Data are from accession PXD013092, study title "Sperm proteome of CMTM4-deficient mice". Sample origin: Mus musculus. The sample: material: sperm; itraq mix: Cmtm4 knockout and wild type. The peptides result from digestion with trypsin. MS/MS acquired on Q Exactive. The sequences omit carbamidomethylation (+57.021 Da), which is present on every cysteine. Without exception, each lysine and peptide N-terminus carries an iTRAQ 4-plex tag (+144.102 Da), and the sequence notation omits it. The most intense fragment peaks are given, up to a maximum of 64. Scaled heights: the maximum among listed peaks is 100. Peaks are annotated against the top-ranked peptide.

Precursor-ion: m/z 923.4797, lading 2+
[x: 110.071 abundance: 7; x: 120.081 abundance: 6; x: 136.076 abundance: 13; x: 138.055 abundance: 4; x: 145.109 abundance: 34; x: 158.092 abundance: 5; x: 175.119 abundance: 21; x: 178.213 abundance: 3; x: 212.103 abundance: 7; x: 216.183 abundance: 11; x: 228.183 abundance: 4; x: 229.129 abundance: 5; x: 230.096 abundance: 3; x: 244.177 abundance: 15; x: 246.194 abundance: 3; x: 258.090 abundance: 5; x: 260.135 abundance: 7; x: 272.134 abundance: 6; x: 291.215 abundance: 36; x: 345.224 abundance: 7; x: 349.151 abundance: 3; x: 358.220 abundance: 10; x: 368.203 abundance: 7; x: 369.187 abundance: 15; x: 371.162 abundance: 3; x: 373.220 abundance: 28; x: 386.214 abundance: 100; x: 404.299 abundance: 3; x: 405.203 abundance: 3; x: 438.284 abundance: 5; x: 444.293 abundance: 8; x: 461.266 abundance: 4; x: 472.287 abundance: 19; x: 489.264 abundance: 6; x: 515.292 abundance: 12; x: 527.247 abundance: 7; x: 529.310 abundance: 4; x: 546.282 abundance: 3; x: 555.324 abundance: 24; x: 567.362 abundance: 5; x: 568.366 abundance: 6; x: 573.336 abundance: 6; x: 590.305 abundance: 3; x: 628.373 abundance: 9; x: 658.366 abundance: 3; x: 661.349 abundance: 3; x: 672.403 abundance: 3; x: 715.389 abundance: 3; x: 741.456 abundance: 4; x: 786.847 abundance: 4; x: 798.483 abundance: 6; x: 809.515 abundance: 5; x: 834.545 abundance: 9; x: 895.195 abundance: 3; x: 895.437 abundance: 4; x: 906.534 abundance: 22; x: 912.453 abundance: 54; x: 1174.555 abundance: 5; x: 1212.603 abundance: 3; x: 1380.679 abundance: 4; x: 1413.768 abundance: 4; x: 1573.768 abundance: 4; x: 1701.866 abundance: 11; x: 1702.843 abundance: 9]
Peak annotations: y1+ 175.119, y3+ 386.214, y8+ 912.453, y10+ 1174.555, b1+ 244.177, b2+ 373.220, b3+ 472.287, b4+ 573.336, b5+ 672.403, y1-NH3+ 158.092, y2-NH3+ 272.134, y3-H2O+ 368.203, y3-NH3+ 369.187, b4-H2O+ 555.324, a1+ 216.183, a2+ 345.224, a3+ 444.293, internal PN 212.103, internal PNSLD 527.247, imm F 120.081, tag ion 145.109
Call: VEVTVFDPNSLDPNR
Match probability: 0.99
Runners-up: none
Formula: C78[13C]3H128N21[15N]O27
Explained intensity: 59%
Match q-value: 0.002
Order not shown by the fragments: F6-D7, P8-D12, P13-N14